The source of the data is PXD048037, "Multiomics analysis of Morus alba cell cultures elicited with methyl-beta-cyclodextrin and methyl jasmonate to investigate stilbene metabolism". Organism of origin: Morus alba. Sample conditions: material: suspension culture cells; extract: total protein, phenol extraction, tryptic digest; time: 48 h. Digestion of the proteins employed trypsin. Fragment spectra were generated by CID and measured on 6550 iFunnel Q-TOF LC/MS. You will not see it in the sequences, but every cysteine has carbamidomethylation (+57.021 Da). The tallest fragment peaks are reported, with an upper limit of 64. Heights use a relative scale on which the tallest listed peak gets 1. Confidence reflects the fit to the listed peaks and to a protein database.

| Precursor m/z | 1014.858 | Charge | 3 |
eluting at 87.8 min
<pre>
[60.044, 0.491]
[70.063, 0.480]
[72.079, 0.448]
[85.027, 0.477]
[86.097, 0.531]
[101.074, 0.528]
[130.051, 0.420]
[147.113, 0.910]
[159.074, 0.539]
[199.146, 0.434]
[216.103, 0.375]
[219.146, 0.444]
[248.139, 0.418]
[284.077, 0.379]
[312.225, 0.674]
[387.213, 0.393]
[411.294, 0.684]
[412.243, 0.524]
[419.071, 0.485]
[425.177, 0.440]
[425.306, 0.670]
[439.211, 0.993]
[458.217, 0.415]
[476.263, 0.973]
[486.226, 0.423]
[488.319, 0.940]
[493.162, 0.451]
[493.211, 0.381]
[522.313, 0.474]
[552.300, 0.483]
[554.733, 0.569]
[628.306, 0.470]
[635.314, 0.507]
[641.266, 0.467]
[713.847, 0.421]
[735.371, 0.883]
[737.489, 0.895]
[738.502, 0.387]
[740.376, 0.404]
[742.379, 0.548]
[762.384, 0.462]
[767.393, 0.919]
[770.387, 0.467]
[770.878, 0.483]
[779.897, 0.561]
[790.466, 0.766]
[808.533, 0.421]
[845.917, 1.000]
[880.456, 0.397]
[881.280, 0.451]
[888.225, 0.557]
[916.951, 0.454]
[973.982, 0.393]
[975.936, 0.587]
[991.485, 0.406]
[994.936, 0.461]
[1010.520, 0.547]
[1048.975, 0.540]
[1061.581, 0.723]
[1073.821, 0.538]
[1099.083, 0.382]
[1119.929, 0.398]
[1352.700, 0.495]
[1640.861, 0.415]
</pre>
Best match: VVLIVNVASQCGLTNSNYTELSQLYEK (strong)
Intensity explained: 24% | Bonds covered: 9 of 26 | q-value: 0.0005 | Precursor neutral mass: 3041.552 Da | Residues whose order the peaks leave open: V5-V7, S9-L21, S22-Q23, Y25-E26
Fragment annotation:
- y1, 147.11
- y3, 439.21
- y4, 552.30
- y6, 767.39
- b2, 199.15
- b3, 312.23
- b4, 425.31
- b7, 737.49
- b8, 808.53
- y10-H2O++, 628.31
- imm S, 60.04
- imm V, 72.08
- imm L/I, 86.10